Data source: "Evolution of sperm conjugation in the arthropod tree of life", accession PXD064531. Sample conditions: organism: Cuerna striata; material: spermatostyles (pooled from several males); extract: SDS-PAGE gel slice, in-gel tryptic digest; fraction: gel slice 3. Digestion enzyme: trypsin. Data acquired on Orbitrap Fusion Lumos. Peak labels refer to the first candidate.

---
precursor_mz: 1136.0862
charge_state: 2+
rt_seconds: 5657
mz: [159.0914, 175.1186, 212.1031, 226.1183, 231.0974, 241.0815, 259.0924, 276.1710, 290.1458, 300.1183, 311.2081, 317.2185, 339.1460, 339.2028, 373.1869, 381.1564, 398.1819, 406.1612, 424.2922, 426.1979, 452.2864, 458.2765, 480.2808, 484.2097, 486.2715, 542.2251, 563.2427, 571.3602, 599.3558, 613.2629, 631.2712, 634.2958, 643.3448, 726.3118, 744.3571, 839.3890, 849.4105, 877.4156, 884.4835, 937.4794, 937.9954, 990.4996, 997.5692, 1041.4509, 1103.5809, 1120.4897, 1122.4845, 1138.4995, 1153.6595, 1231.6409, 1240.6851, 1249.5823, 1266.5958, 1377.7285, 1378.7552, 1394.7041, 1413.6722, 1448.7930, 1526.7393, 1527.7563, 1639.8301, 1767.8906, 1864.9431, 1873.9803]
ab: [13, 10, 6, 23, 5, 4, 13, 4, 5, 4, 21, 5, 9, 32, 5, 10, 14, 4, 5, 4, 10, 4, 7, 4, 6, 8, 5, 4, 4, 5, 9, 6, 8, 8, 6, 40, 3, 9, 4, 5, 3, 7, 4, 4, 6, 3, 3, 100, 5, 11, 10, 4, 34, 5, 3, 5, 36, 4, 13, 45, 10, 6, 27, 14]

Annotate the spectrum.
317.2185 [y3+ +GLK] | 480.2808 [y4+ +Y] | 643.3448 [y5+ +Y] | 884.4835 [y7+ +LQ] | 997.5692 [y8+ +L] | 1153.6595 [y10+ +GV] | 1240.6851 [y11+ +S] | 1448.7930 [y13+ +AH] | 1873.9803 [y17+] | 937.4794 [y17++] | 212.1031 [b2+ +NP] | 398.1819 [b3+ +W] | 381.1564 [b3-NH3+] | 159.0914 [imm W]

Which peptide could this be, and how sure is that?
NPWPNVDAHSGVLLQYYGLK
Assignment confidence: 99%
Likely co-fragmented peptide: EEFPGAIIFKPSDIYGSEDR, 2+, precursor 1135.55. Ions: 175.1186 [y1+] | 259.0924 [b2+] | 290.1458 [y2+] | 406.1612 [b3+] | 563.2427 [y5+] | 631.2712 [b6+] | 744.3571 [b7+] | 839.3890 [y7+] | 1041.4509 [y9+] | 1138.4995 [y10+] | 1266.5958 [y11+] | 1526.7393 [y13+] | 1639.8301 [y14+] | 1767.8906 [y16+] | 1864.9431 [y17+]